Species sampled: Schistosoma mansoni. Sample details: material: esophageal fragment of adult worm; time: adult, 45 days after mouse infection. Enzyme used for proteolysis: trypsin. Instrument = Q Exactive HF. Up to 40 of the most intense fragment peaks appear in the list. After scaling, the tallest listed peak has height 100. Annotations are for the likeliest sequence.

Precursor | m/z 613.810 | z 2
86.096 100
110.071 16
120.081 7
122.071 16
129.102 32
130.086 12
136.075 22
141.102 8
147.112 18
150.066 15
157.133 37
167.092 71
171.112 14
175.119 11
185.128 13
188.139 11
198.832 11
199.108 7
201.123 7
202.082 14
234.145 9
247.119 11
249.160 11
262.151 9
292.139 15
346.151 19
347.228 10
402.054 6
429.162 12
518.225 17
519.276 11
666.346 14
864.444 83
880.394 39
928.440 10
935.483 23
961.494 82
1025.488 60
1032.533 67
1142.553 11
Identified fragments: 147.11 [y1]; 234.15 [y2]; 347.23 [y3]; 519.28 [y5]; 666.35 [y6]; 864.44 [y8]; 935.48 [y9]; 1032.53 [y10]; 292.14 [b2]; 880.39 [b8]; 129.10 [y1-H2O]; 130.09 [y1-NH3]; 167.09 [a1]; 171.11 [internal-PT-CO]; 199.11 [internal-PT]; 201.12 [internal-LS]; 518.23 [internal-PTFGD]; 86.10 [immonium L/I]; 110.07 [immonium H]; 120.08 [immonium F]
Peptide call: (cam)-HPAPTFGDLSK (tentative); alternatively H(cam)PAPTFGDLSK (speculative)
The fragments leave the site open.